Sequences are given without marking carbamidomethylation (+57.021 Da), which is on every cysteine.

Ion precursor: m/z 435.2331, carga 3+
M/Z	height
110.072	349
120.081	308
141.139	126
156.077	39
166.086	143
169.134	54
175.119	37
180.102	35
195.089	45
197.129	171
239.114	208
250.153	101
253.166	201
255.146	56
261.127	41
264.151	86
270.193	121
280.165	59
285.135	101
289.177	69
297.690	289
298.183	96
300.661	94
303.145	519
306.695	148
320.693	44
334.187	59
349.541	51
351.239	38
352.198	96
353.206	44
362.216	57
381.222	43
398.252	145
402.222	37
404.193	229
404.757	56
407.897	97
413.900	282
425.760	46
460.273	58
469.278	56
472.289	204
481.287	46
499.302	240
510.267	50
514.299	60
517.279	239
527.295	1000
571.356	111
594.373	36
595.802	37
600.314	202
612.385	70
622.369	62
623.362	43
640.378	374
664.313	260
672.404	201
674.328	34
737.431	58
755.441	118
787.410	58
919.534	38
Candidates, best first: {"IRQELM[Oxidation]LTHF": "almost certain"}
Modified residues: oxidation on M6 | Bonds covered: 9 of 9 | Precursor neutral mass: 1302.677 Da | Order not shown by the fragments: none
Assignments: 527.295 is b4, 303.145 is y2, 640.378 is b5, 110.072 is H immonium, 120.081 is F immonium, 413.900 is prec-64^3, 664.313 is y5, 499.302 is a4, 517.279 is y4, 404.193 is y3, 239.114 is int TH, 600.314 is y5-64, 253.166 is b2-17, 398.252 is b3, 166.086 is y1, 270.193 is b2, 285.135 is y2-18, 352.198 is int LTH, 264.151 is b4^2, 612.385 is a5, 622.369 is b5-18, 334.187 is int LTH-18, 787.410 is b6, 255.146 is b4-18^2, 510.267 is b4-17, 320.693 is b5^2, 381.222 is b3-17, 261.127 is int LM[Oxidation], 595.802 is y9^2

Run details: Source species: Homo sapiens. Fragmentation = HCD.